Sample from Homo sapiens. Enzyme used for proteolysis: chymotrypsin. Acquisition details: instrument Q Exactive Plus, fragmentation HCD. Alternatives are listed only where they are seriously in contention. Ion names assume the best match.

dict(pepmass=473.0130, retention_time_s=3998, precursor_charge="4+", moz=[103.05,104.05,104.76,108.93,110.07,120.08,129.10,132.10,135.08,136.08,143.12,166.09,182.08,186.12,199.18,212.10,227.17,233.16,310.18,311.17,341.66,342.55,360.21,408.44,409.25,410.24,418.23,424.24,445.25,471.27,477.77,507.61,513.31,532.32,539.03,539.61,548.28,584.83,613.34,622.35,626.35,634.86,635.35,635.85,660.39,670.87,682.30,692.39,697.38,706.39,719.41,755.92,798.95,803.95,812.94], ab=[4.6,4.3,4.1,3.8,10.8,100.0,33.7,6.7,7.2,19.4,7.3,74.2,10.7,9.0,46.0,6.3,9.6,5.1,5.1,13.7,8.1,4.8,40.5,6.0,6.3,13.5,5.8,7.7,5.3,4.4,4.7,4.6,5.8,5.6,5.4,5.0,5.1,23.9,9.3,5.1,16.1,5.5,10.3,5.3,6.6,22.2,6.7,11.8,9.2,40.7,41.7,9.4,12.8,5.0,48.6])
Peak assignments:
imm F	120.08
y(1)	166.09
b(17)²⁺	812.94
b(14)²⁺	706.39
b(11)²⁺	584.83
b(13)²⁺	670.87
b(12)-H2O²⁺	626.35
b(12)²⁺	635.35
b(15)²⁺	755.92
b(14)-H2O²⁺	697.38
b(9)²⁺	477.77
Best candidate: RLQKRGTGGVDTAAVGGVF (prob. 90%)
Share of listed intensity explained: 44% | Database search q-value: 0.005 | Source protein: Creatine kinase B-type (CKB, P12277) | Taxon: Homo sapiens | Measured neutral mass: 1888.023 Da | Order not shown by the fragments: R1-G9, V10-D11